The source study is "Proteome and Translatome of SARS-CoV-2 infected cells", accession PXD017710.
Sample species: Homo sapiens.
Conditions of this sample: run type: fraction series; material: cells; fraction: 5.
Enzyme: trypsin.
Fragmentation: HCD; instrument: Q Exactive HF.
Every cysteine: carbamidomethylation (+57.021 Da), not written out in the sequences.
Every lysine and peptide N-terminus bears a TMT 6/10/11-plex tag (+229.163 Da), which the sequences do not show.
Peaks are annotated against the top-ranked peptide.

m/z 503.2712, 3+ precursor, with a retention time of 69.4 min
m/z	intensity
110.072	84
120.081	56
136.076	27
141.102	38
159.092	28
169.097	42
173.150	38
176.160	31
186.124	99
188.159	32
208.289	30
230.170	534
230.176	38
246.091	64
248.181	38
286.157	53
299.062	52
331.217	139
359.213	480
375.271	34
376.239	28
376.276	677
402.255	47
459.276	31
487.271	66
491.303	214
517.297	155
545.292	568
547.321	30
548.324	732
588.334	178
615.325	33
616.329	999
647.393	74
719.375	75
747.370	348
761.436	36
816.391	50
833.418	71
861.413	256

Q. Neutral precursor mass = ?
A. The neutral mass is 1506.792 Da, from (m/z − 1.00728) × 3.

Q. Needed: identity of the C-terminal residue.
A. Lysine (K).

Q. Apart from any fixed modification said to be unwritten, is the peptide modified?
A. No modification to report.

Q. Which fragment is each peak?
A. 376.276 -> y1, 491.303 -> y2, 548.324 -> y3, 647.393 -> y4, 761.436 -> y5, 359.213 -> b1, 545.292 -> b2, 616.329 -> b3, 747.370 -> b4, 861.413 -> b5, 331.217 -> a1, 517.297 -> a2, 588.334 -> a3, 719.375 -> a4, 833.418 -> a5, 246.091 -> internal MN, 159.092 -> imm. W, 230.170 -> intact tag

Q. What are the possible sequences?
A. EWAMNVGDK (firm, 99%)

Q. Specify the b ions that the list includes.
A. b1, b2, b3, b4 and b5.

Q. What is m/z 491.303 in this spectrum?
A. The peak at m/z 491.303 comes from y2, that is, the last 2 residues (DK), charge 1+.